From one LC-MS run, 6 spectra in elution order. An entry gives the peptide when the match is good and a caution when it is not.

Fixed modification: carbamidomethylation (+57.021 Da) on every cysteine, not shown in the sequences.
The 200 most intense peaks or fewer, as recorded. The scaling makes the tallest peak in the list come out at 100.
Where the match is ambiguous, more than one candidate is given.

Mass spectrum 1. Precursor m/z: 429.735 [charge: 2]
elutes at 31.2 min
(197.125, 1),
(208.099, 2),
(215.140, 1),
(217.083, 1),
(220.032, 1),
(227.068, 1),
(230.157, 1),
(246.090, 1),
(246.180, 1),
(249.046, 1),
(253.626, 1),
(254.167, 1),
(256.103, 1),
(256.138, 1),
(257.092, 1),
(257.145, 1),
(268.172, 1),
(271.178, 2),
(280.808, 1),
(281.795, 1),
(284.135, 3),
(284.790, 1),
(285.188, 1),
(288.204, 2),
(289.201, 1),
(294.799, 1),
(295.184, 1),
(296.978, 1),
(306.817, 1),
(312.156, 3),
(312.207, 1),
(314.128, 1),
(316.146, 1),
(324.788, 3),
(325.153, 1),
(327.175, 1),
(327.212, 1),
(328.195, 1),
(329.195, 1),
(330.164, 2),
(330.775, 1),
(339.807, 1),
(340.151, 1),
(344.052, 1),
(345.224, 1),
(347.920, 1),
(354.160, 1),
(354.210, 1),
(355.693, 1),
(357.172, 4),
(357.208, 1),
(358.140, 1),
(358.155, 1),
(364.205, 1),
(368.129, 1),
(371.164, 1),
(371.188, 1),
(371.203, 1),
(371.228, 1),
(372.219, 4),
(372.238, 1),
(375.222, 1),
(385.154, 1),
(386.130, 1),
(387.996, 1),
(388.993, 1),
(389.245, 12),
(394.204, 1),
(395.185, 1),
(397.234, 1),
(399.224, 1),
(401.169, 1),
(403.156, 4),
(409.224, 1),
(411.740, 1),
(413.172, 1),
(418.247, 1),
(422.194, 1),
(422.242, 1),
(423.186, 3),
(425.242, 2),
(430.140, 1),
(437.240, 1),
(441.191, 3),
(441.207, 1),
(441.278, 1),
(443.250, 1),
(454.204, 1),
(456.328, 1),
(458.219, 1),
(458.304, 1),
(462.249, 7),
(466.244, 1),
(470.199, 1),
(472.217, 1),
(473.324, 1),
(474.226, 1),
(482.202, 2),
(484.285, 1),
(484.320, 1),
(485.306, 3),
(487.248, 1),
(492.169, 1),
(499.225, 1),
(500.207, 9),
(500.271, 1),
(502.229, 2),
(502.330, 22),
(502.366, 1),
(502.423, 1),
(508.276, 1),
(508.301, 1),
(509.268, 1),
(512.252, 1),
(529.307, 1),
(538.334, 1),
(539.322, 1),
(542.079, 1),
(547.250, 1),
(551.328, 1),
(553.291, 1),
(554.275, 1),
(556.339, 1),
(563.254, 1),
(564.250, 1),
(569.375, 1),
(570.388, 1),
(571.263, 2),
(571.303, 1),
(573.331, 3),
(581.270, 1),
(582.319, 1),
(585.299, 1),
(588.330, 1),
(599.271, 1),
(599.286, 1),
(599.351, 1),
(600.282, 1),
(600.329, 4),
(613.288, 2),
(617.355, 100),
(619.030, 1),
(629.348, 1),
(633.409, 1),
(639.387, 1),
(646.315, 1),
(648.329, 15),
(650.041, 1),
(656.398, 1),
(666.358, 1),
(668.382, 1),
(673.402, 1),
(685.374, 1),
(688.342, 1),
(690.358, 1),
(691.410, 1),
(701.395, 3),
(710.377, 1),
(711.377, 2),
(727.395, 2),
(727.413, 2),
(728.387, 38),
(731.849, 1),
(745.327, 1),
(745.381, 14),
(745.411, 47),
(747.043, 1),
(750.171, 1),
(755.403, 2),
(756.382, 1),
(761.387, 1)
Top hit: IPWSEVK
ID confidence: 0.90
Neutral mass: 857.455 Da | Residues whose order the peaks leave open: V6-K7
Peak annotations:
- y5, 648.329
- y6, 745.381
- y4, 462.249
- b5, 613.288
- y3, 375.222
- y2, 246.180
- y3-H2O, 357.208
- a5, 585.299
- b4-H2O, 466.244

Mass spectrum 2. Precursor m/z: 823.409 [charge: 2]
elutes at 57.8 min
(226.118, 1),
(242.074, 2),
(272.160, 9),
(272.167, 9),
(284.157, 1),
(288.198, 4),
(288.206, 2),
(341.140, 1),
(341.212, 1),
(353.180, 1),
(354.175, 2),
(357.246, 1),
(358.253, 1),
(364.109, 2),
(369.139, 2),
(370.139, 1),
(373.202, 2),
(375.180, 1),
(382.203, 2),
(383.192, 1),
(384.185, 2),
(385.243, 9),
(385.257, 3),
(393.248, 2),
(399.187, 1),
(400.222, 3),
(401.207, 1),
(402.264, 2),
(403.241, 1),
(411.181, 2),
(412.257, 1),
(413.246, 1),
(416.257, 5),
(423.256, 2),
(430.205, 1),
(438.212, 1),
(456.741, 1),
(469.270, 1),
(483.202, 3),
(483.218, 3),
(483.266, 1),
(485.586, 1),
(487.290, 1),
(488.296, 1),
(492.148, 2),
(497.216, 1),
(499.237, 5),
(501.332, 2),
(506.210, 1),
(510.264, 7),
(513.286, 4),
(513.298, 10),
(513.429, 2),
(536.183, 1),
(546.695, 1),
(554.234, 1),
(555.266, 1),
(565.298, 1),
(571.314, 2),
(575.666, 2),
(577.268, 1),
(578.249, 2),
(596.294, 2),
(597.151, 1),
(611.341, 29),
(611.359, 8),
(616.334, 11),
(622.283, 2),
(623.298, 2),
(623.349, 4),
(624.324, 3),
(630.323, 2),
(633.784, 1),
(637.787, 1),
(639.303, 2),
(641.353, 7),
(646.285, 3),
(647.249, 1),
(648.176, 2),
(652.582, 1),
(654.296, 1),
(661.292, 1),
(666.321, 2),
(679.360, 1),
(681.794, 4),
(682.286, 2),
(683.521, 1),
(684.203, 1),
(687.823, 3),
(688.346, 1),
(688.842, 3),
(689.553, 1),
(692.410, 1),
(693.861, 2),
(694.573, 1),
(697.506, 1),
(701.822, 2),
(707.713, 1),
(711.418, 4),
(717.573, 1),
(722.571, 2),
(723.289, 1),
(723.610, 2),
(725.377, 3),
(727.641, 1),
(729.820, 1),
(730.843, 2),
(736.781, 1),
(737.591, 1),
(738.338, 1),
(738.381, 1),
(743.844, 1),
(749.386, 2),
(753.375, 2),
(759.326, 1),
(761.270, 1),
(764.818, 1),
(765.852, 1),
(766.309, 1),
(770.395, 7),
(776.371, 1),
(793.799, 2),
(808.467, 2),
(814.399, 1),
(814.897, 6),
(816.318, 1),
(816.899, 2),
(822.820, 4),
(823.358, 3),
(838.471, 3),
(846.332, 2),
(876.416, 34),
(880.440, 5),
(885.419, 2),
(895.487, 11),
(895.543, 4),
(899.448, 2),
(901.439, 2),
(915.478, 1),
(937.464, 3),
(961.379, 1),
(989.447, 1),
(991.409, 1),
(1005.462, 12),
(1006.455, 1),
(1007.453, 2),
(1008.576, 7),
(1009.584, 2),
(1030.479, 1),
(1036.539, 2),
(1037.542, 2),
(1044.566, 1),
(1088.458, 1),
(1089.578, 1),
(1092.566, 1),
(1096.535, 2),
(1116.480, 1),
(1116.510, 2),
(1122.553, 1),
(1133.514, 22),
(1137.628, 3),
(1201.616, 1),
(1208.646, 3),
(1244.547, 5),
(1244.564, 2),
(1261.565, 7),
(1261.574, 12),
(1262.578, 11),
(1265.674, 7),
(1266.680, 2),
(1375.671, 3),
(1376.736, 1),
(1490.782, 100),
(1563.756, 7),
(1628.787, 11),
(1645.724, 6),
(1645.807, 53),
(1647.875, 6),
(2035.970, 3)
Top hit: TGLLQQEEMEAQLR
ID confidence: 0.99
Neutral mass: 1644.803 Da | Residues whose order the peaks leave open: T1-L3, L13-R14
Peak annotations:
- precursor, 1645.807
- y7, 876.416
- y9, 1133.514
- y10, 1261.574
- y8, 1005.462
- y5, 616.334
- y10 M+1, 1262.578
- b5, 513.298
- b4, 385.243
- b3, 272.160
- b6, 641.353
- b7, 770.395
- precursor-NH3(2+), 814.897
- y3, 416.257
- b6-H2O, 623.349
- y11(2+), 687.823
- b6-NH3, 624.324
- y10-NH3, 1244.564
- b8, 899.448
- y10-H2O(2+), 622.283
- y2, 288.206
- b7-NH3, 753.375
- y9-NH3, 1116.480
- y4, 487.290
- y7-NH3(2+), 430.205
- precursor-H2O(2+), 814.399
- a4, 357.246
- b9, 1030.479
Likely interfering peptide: GVPQGAELGQVPLEPR/2 at m/z 823.94, with y2 272.167, b4 382.203, b6 510.264, y5 611.341, b7 639.303, y7 838.471, y8 895.487, b10 937.464, y9 1008.576, b11 1036.539, y11 1208.646, y12 1265.674, y14 1490.782

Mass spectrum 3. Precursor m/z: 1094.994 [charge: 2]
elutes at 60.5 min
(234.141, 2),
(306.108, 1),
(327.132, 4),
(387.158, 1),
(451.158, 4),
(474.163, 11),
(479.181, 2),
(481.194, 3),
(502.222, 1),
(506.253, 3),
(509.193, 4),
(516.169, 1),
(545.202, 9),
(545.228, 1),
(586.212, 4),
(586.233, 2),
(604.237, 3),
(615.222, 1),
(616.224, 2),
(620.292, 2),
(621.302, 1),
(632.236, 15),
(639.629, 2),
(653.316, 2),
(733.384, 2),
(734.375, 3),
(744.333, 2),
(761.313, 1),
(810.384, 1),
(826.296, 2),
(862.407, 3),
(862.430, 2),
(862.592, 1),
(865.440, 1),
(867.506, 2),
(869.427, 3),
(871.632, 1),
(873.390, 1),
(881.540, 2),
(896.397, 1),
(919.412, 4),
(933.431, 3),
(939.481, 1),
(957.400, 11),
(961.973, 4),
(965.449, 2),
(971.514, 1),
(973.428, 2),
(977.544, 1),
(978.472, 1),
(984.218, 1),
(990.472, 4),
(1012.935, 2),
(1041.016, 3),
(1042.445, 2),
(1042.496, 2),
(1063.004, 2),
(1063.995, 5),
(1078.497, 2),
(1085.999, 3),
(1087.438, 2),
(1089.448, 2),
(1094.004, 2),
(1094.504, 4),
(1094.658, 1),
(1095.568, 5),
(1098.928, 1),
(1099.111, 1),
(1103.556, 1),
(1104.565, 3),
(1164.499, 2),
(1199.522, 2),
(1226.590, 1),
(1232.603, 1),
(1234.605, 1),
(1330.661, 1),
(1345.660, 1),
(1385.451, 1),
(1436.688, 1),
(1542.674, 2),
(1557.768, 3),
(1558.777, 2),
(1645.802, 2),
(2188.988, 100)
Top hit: YYM(ox)ASPDLEIQEINASNSK
ID confidence: 0.99
Neutral mass: 2187.973 Da | Residues whose order the peaks leave open: P6-D7, A15-N17, S18-K19
Peak annotations:
- precursor, 2188.988
- b5, 632.236
- b8, 957.400
- b3, 474.163
- b4, 545.202
- y9, 990.472
- b2, 327.132
- precursor-H2O(2+), 1085.999
- y5, 506.253
- a5, 604.237
- y14, 1557.768
- y8, 862.430
- y14 M+1, 1558.777
- y6, 620.292
- precursor-CH4SO(2+), 1063.004
- b7-H2O, 826.296
- y7, 733.384
- b10, 1199.522
- y2, 234.141
- y11, 1232.603
- internal NASN, 387.158
- internal M(ox)AS, 306.108
- y10, 1103.556
- y12, 1345.660

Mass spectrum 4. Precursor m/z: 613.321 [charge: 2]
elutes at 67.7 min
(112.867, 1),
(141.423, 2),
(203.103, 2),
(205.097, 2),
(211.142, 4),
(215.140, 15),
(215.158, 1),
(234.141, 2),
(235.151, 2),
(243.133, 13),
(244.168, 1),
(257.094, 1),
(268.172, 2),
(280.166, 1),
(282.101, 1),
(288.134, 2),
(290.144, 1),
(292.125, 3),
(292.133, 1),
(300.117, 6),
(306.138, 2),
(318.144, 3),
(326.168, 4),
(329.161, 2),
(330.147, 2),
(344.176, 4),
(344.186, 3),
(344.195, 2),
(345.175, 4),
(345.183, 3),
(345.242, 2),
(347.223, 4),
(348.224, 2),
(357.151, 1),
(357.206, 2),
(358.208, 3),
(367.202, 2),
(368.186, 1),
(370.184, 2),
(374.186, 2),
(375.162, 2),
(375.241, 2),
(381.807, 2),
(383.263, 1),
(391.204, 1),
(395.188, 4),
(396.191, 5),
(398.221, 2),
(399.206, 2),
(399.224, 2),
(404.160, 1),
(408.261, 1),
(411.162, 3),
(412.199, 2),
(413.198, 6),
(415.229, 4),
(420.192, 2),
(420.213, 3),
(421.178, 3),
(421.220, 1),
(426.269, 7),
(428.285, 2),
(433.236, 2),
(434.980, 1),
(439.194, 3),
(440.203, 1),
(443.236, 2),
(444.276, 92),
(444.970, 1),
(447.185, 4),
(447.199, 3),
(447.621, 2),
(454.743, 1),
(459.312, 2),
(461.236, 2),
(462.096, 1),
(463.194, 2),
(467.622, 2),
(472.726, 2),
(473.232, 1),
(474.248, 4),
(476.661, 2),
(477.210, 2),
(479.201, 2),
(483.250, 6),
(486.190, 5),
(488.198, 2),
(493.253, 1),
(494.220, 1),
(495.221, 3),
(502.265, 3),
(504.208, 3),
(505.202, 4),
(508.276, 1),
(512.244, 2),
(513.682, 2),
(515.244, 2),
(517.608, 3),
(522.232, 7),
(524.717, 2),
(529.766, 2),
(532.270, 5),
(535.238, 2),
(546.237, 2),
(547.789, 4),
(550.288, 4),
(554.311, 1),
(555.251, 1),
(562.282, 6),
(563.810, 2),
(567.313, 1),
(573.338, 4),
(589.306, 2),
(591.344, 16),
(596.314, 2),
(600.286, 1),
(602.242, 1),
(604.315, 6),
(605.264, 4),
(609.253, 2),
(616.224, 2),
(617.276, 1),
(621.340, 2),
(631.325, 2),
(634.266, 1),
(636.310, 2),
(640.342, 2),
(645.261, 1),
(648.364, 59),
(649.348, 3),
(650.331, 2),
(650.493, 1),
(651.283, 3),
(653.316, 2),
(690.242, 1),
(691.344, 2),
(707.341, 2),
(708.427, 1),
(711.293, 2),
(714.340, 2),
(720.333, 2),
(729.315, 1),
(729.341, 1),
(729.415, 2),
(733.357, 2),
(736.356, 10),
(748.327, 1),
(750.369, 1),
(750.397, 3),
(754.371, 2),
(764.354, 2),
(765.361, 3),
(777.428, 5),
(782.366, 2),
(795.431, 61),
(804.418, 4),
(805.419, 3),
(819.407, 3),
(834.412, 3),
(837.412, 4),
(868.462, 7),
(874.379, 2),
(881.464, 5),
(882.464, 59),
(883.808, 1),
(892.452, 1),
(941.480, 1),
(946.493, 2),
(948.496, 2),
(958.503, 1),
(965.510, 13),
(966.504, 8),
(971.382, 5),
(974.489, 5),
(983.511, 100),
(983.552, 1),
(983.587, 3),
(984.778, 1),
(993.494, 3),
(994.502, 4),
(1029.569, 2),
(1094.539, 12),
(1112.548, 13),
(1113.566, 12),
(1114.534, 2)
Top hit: LETSFGFPLSK
ID confidence: 0.99
Neutral mass: 1224.627 Da | Residues whose order the peaks leave open: S10-K11
Peak annotations:
- y9, 983.511
- y4, 444.276
- y7, 795.431
- y6, 648.364
- y8, 882.464
- y5, 591.344
- a2, 215.140
- y9-H2O, 965.510
- b2, 243.133
- y10, 1112.548
- y10-H2O, 1094.539
- y4-H2O, 426.269
- y9-H2O(2+), 483.250
- b4-H2O, 413.198
- precursor-H2O(2+), 604.315
- y7-H2O, 777.428
- b9-H2O, 974.489
- y3, 347.223
- b3-H2O, 326.168
- b3, 344.176
- internal PL, 211.142
- internal GFPL, 415.229
- y5-H2O, 573.338
- internal FPL, 358.208
- internal SFGF, 439.194
- internal SFG, 292.125
- y7(2+), 398.221
- b7, 782.366
- y3 M+1, 348.224
- a7, 754.371
- y2, 234.141
- b7-H2O, 764.354
- internal FG, 205.097
- b6-H2O, 617.276

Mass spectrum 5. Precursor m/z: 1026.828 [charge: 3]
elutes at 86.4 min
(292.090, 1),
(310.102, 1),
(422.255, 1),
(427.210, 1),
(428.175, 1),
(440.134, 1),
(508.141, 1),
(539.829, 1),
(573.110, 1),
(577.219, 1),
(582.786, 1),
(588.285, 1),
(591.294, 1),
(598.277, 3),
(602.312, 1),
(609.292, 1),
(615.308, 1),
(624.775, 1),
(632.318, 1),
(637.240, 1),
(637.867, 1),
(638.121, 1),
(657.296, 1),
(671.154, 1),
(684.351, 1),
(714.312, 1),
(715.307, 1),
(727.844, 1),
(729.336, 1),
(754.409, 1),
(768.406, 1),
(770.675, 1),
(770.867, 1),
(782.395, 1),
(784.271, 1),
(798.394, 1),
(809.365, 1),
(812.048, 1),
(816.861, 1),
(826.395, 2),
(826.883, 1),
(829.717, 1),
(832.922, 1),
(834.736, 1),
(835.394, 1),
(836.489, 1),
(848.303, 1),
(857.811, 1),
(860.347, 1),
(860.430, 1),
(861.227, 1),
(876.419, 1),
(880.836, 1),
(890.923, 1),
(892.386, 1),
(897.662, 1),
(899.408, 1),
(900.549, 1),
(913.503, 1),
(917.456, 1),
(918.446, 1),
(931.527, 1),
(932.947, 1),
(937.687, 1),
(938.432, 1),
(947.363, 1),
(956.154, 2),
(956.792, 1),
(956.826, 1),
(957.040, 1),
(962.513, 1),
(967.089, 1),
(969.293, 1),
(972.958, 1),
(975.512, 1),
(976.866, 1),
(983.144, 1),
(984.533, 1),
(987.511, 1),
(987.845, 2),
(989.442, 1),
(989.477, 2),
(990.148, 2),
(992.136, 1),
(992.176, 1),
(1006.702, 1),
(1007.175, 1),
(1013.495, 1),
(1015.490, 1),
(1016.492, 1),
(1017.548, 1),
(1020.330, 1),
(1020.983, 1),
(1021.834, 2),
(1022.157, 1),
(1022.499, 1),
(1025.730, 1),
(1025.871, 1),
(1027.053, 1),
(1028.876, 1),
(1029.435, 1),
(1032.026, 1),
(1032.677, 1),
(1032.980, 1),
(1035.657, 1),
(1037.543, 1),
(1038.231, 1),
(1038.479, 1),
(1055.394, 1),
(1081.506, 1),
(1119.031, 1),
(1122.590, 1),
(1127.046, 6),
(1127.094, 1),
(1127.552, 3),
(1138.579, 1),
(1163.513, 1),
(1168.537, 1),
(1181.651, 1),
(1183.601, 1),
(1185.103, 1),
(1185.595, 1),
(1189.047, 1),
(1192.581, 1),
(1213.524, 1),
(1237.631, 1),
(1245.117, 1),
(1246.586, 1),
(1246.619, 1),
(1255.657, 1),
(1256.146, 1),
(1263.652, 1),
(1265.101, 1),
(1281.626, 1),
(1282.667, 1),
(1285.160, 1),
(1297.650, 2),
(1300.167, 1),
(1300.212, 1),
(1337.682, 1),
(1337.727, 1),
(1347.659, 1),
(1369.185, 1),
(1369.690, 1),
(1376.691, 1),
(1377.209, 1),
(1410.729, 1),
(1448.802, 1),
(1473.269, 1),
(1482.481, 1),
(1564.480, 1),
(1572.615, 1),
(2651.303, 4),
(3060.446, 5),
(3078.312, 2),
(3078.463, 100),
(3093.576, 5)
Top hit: NPDTGLDLPQLVYHVGNEGAAGVDQWANK
ID confidence: 0.60
Competing matches: another sequence or form 0.40
Neutral mass: 3077.462 Da
Peak annotations:
- precursor, 3078.463
- y21(2+), 1127.046
- y25, 2651.303
- b6, 598.277
- y21(2+) M+1, 1127.552
- b8, 826.395
- y24(2+), 1297.650
- b14(2+), 782.395
- y7, 860.430
- b4, 428.175
- y26(2+), 1376.691
- y16(2+), 826.883
- b12, 1263.652
- b21(2+), 1081.506
- b3-NH3, 310.102
- y8, 917.456
- b18-H2O(2+), 972.958
- b8-NH3, 809.365
- y22(2+), 1183.601
- a8, 798.394
- y17-H2O(2+), 899.408
- b12-NH3, 1246.619

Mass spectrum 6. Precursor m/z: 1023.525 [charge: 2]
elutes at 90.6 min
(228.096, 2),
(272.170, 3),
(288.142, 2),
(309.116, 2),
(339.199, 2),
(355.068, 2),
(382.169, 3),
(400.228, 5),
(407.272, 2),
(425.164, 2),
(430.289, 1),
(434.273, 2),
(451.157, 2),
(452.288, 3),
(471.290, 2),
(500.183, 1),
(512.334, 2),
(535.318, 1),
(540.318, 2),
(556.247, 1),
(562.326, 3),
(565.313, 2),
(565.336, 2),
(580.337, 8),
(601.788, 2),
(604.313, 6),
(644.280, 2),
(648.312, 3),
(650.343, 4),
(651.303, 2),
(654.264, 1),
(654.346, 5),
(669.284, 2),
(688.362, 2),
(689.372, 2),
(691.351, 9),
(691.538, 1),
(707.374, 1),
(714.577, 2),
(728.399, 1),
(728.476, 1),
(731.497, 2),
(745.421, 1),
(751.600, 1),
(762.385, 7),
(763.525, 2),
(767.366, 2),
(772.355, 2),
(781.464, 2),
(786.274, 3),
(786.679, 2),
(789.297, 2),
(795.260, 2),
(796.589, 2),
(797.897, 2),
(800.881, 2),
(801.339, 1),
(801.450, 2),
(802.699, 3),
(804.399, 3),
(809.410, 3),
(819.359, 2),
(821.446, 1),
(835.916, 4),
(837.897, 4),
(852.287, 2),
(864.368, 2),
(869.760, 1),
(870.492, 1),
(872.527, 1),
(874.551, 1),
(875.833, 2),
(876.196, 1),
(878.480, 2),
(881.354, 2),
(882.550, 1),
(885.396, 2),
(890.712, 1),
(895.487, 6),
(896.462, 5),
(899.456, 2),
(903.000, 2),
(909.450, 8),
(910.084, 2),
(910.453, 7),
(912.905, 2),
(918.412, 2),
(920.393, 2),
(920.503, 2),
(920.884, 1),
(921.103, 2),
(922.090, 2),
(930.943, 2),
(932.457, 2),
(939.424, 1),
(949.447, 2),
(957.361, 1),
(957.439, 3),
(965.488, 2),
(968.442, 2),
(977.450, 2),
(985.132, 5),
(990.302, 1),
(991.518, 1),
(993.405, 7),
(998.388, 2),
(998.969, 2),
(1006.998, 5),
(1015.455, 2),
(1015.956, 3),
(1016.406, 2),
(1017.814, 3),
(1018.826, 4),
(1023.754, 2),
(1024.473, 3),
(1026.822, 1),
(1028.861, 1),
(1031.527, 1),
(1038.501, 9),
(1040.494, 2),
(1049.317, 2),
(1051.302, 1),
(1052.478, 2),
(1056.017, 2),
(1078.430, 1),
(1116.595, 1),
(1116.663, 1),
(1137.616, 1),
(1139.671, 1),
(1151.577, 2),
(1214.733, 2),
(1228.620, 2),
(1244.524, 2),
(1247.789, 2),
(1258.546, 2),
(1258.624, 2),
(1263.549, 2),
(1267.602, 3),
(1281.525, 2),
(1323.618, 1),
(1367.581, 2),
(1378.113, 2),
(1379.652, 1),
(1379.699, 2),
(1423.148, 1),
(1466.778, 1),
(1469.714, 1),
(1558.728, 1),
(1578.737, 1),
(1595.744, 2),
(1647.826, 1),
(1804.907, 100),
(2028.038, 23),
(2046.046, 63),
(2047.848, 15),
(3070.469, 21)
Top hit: QIPLQSLDLEFASGFQPR
ID confidence: 0.99
Neutral mass: 2045.035 Da | Residues whose order the peaks leave open: Q1-I2, L7-D8, G14-F15, P17-R18
Peak annotations:
- y16, 1804.907
- precursor, 2046.046
- y9, 1038.501
- y6, 691.351
- y8, 909.450
- b5, 580.337
- y7, 762.385
- y8 M+1, 910.453
- y5, 604.313
- b8, 895.487
- y3, 400.228
- internal PLQSLD, 654.346
- b6-NH3, 650.343
- b5-H2O, 562.326
- b4, 452.288
- y2, 272.170
- y10, 1151.577
- b4-H2O, 434.273
- y12, 1379.699
- y14(2+), 797.897
- b3, 339.199
- b10, 1137.616

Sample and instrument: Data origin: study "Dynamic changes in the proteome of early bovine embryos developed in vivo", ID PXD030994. The sample was obtained from Bos taurus. The study follows proteome changes across preimplantation development of bovine embryos produced in vivo in superovulated, inseminated donor cows. Pools of embryos at successive stages (8-12 cell, morula, compact morula, blastocyst in these runs) were compared by label-free spectral counting, with pairwise comparisons between consecutive stages. Conditions of this sample: strain: Holstein (donor dams); material: pooled embryos; setting: developed in vivo; time: blastocyst. Digestion was done with trypsin. The mass spectrometer used for acquisition was timsTOF Pro.